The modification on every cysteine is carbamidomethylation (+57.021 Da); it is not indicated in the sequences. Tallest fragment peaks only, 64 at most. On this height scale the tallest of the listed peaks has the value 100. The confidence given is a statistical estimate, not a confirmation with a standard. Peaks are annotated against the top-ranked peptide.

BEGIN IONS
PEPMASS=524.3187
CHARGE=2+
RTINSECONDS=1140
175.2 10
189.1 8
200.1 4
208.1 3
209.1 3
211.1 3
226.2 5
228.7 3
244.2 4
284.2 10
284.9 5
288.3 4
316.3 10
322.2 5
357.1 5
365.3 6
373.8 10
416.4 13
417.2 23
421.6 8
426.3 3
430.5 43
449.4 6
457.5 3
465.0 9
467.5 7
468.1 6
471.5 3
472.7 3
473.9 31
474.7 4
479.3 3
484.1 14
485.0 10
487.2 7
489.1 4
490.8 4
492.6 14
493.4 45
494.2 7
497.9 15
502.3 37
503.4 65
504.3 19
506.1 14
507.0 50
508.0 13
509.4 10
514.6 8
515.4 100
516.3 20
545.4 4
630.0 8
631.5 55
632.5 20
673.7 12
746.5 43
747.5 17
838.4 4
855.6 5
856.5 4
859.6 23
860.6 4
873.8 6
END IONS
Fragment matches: 175.2 -> y1, 189.1 -> b2, 284.2 -> b3-H2O, 288.3 -> y2, 316.3 -> y5 2+, 373.8 -> y6 2+, 416.4 -> y3, 417.2 -> b4, 430.5 -> y7 2+, 465.0 -> y8-H2O 2+, 473.9 -> y8 2+, 503.4 -> y4, 504.3 -> y4 isotope, 515.4 -> prec-H2O 2+, 545.4 -> b5, 631.5 -> y5, 746.5 -> y6, 747.5 -> y6 isotope, 855.6 -> b8-H2O, 859.6 -> y7, 860.6 -> y7 isotope
Rank 1: TSLDKSKIR
Match confidence: confident
Runners-up: n/a
Formula: C44H82N14O15
Intensity explained: 55%
Bonds covered: 8 of 8
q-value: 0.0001
Observed mass: 1046.623 Da
Order not fixed by the main ion series: none

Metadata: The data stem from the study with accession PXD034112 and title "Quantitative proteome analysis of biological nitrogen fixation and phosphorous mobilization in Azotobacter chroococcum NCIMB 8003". Recorded for this sample: organism: Azotobacter chroococcum; strain: NCIMB 8003; material: cells. Digestion enzyme: trypsin. Fragment spectra were generated by CID and measured on Orbitrap Fusion. Fragment masses are of low resolution, good to about 0.5 m/z.